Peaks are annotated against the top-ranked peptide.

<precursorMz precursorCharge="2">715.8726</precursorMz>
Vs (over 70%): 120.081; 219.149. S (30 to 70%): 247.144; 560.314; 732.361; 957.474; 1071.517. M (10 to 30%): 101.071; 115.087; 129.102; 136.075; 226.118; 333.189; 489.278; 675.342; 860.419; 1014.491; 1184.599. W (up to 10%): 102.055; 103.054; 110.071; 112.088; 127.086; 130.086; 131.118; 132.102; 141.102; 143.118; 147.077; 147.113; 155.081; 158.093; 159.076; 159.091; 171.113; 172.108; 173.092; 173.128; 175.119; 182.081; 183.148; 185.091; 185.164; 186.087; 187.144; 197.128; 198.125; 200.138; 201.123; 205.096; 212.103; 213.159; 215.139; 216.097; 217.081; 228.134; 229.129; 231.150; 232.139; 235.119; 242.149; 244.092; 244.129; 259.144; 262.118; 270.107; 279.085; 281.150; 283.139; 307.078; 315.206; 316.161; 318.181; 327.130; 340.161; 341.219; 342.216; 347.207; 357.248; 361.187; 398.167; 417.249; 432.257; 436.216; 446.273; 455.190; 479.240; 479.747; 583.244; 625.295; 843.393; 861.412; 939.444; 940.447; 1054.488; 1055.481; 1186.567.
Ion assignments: 175.119: y1, 232.139: y2, 333.189: y3, 432.257: y4, 489.278: y5, 560.314: y6, 675.342: y7, 732.361: y8, 860.419: y9, 957.474: y10, 479.240: y10^2, 1014.491: y11, 1071.517: y12, 1184.599: y13, 247.144: b2, 417.249: b4, 158.093: y1-NH3, 316.161: y3-NH3, 843.393: y9-NH3, 940.447: y10-NH3, 1054.488: y12-NH3, 342.216: b3-H2O, 219.149: a2, 127.086: GP-CO internal, 143.118: IG-CO internal, 155.081: GP internal, 159.076: TG internal, 171.113: IG internal, 173.128: VT-CO internal, 185.164: VI-CO internal, 186.087: QG internal, 198.125: PQ-CO internal, 201.123: VT internal, 212.103: GGP internal, 213.159: VI internal, 226.118: PQ internal, 228.134: IGG internal, 244.092: GDA internal, 283.139: GPQ internal, 340.161: GGPQ internal, 398.167: PQGD internal, 101.071: Q immonium, 112.088: R-NH3 immonium, 120.081: F immonium
Rank 1: FVIGGPQGDAGVTGR, probability 0.99
PTMs: none
Elemental formula: C62H99N19O20
Calculated monoisotopic mass: 1429.7314 Da
Precursor mass error: -0.5 ppm
Intensity explained: 82%
Protein match: S-adenosylmethionine synthase (mat1a, Q7ZW04)
Protein positions: 245-259
Protein's organism: Danio rerio
Stretches of unproven order: F1-V2

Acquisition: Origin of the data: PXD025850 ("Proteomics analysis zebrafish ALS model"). Organism(s): Danio rerio. The digest was prepared with trypsin. The mass spectrometer was Q Exactive.